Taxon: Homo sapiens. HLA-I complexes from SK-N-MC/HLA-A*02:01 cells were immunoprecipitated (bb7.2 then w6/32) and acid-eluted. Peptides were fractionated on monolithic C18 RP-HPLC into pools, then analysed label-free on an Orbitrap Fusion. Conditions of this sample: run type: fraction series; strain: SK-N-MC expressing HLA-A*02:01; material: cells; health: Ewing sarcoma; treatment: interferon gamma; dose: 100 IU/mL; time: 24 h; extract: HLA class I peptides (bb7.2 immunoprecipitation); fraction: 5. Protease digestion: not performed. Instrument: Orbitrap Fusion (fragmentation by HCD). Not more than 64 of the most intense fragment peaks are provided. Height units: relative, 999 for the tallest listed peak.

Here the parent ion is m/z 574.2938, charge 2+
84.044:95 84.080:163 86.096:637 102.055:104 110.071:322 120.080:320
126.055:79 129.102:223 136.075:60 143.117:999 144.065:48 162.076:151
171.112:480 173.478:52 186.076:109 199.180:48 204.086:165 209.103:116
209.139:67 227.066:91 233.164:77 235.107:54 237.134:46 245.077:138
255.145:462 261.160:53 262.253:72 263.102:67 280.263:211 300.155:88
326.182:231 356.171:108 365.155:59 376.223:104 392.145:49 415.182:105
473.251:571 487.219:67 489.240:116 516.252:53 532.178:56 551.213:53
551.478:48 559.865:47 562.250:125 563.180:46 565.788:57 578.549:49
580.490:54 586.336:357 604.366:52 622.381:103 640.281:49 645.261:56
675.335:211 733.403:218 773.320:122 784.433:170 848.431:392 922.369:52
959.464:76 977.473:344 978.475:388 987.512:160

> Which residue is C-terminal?
Valine, V.

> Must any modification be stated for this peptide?
The answer is no.

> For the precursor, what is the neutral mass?
Using (m/z − 1.00728) × 2, the mass is 1146.573 Da.

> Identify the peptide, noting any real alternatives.
* GLEDFIFAHV 99%

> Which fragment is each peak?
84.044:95 [immonium E-H2O] 84.080:163 [unknown] 86.096:637 [immonium L/I] 102.055:104 [immonium E] 110.071:322 [immonium H] 120.080:320 [immonium F]
126.055:79 [unknown] 129.102:223 [unknown] 136.075:60 [unknown] 143.117:999 [a2] 144.065:48 [unknown] 162.076:151 [unknown]
171.112:480 [b2] 173.478:52 [unknown] 186.076:109 [unknown] 199.180:48 [unknown] 204.086:165 [unknown] 209.103:116 [AH internal]
209.139:67 [unknown] 227.066:91 [ED-H2O internal] 233.164:77 [FI-CO internal] 235.107:54 [DF-CO internal] 237.134:46 [y2-H2O] 245.077:138 [ED internal]
255.145:462 [y2] 261.160:53 [FI internal] 262.253:72 [unknown] 263.102:67 [DF internal] 280.263:211 [unknown] 300.155:88 [b3]
326.182:231 [y3] 356.171:108 [FAH internal] 365.155:59 [unknown] 376.223:104 [unknown] 392.145:49 [EDF internal] 415.182:105 [b4]
473.251:571 [y4] 487.219:67 [unknown] 489.240:116 [y8^2] 516.252:53 [unknown] 532.178:56 [unknown] 551.213:53 [unknown]
551.478:48 [unknown] 559.865:47 [unknown] 562.250:125 [b5] 563.180:46 [unknown] 565.788:57 [unknown] 578.549:49 [unknown]
580.490:54 [unknown] 586.336:357 [y5] 604.366:52 [unknown] 622.381:103 [unknown] 640.281:49 [unknown] 645.261:56 [unknown]
675.335:211 [b6] 733.403:218 [y6] 773.320:122 [unknown] 784.433:170 [unknown] 848.431:392 [y7] 922.369:52 [unknown]
959.464:76 [y8-H2O] 977.473:344 [y8] 978.475:388 [y8 M+1] 987.512:160 [unknown]

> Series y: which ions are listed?
y2, y3, y4, y5, y6, y7 and y8.

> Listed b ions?
b2, b3, b4, b5 and b6.